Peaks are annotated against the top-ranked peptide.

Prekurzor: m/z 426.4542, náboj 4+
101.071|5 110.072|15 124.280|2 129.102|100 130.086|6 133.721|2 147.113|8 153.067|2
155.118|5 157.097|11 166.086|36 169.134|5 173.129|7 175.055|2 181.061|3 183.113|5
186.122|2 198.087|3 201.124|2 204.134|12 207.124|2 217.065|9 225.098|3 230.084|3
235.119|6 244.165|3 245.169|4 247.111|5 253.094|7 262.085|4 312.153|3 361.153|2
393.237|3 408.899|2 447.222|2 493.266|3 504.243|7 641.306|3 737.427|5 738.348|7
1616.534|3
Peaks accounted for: 110.072 Imm-H | 129.102 a2 | 130.086 y1-NH3 | 147.113 y1 | 157.097 b2 | 186.122 y2-H2O | 204.134 y2 | 207.124 int HP-CO | 225.098 int DH-CO | 235.119 int HP | 247.111 int VM[+15.9949] | 253.094 int DH | 262.085 int M[+15.9949]N | 312.153 y7-H2O 2+ | 361.153 int VM[+15.9949]N | 447.222 y5 | 504.243 y6 | 641.306 y7 | 738.348 y8
ID: GVVM[+15.9949]NPVDHPHGGGEGK
Estimated probability: 90%
Also possible: none close
PTMs: oxidation on M4; Intensity explained: 64%; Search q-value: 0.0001; Taxon: Cupriavidus necator; Neutral mass: 1701.788 Da

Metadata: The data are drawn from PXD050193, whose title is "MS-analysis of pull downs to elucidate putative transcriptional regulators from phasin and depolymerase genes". The analysed material came from Cupriavidus necator H16. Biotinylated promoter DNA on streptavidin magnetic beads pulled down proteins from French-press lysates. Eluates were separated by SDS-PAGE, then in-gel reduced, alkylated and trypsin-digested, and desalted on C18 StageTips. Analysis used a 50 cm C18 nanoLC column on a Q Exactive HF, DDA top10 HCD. Experimental condition: strain: Re2058/pCB113 (derived from H16); material: promoter pull-down eluate from crude protein extract; medium: mineral salts medium with canola oil and urea; treatment: promoter DNA pull-down. Proteins were subjected to digestion with trypsin. Data acquired on Q Exactive HF. Peaks come from MaxQuant's processed lists, in which most multiply charged fragments are given as 1+.